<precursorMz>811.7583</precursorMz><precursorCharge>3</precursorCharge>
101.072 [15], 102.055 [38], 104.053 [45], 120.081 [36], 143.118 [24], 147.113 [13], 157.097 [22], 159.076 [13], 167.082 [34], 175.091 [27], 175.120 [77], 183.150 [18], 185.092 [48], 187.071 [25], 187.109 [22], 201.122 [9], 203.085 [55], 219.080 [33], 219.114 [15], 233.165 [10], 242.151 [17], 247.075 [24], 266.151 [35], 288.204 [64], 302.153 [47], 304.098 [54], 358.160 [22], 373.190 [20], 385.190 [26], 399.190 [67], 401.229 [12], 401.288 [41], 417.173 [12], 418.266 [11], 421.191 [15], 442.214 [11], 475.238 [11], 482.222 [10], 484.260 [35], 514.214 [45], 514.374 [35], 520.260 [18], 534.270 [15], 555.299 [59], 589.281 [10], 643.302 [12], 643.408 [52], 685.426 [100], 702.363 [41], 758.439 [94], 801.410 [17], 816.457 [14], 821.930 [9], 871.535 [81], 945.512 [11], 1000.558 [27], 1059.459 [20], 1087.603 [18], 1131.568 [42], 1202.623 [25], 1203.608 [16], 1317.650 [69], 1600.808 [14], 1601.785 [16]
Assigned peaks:
m/z 175.120: y1 +R
m/z 288.204: y2 +I
m/z 401.288: y3 +I
m/z 514.374: y4 +L
m/z 643.408: y5 +E
m/z 758.439: y6 +D
m/z 871.535: y7 +L
m/z 1000.558: y8 +E
m/z 1087.603: y9 +S
m/z 1202.623: y10 +D
m/z 1317.650: y11 +D
m/z 1600.808: y14 +PSV
m/z 203.085: b2 +MA
m/z 302.153: b3 +V
m/z 373.190: b4 +A
m/z 520.260: b5 +F
m/z 702.363: b7-18
m/z 175.091: a2
m/z 157.097: int. PS-28
m/z 167.082: int. PS-18
m/z 185.092: int. PS
m/z 187.109: int. SV
m/z 201.122: int. IS
m/z 219.114: int. AF
m/z 242.151: int. AVA
m/z 358.160: int. ELD
m/z 399.190: int. PSVD
m/z 514.214: int. PSVDD
m/z 102.055: imm. E
m/z 104.053: imm. M
m/z 120.081: imm. F
Rank 1: MAVAFISIPSVDDSELDELIIR (very high, 99%)
PTMs: none; Elemental formula: C108H177N25O36S; Bonds covered: 16 of 21; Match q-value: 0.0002; Organism: Bacillus subtilis; Neutral mass: 2432.253 Da; Order not shown by the fragments: M1-A2, I6-I8, P9-V11

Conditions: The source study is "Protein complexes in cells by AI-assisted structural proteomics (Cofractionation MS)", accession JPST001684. This sample is of Bacillus subtilis subsp. subtilis str. 168 origin. Experimental condition: strain: 168. The protease used was trypsin. Measured on Q Exactive.